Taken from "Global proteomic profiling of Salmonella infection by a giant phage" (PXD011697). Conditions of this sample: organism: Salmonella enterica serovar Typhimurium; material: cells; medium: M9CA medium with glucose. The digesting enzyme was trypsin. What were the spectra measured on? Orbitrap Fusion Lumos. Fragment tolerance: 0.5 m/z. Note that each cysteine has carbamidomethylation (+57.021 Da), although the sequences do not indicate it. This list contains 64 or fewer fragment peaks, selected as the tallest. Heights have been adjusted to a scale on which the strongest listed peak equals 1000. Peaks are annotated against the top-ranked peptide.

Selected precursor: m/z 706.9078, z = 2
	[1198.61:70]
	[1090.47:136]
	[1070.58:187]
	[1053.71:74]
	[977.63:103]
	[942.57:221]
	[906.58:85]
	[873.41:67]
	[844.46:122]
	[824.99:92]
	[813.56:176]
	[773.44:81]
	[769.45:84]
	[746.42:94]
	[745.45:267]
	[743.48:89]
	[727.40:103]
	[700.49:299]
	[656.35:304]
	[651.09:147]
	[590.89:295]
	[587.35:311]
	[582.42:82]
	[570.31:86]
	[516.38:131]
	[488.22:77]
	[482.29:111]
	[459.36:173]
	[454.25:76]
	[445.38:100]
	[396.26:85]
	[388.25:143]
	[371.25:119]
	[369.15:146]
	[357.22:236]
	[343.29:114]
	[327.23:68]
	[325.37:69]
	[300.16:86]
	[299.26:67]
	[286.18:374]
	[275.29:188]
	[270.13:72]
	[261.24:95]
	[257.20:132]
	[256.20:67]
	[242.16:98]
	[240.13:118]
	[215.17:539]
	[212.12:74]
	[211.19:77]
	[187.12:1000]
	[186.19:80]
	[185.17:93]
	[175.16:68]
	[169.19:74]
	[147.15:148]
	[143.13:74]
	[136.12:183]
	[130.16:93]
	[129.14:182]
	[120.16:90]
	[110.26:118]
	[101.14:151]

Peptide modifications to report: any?
No reportable modification.

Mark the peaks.
129.14 → y1-H2O
147.15 → y1
187.12 → a2
215.17 → b2
257.20 → y3-H2O
275.29 → y3
325.37 → b3-H2O
343.29 → b3
371.25 → y4-NH3
388.25 → y4
454.25 → b4-NH3
459.36 → y5
570.31 → y6-NH3
587.35 → y6
656.35 → y12^2
700.49 → y7
813.56 → y8
942.57 → y9
1053.71 → y10-NH3
1070.58 → y10
1198.61 → y11

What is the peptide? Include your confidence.
1) TLQQEIIQALGAK (0.99)

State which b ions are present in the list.
b2 and b3.

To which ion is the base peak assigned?
You are looking at a2 at m/z 187.12, which corresponds to the first 2 residues (TL), charge 1+, minus CO.

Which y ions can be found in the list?
y1, y3, y4, y5, y6, y7, y8, y9, y10, y11 and y12.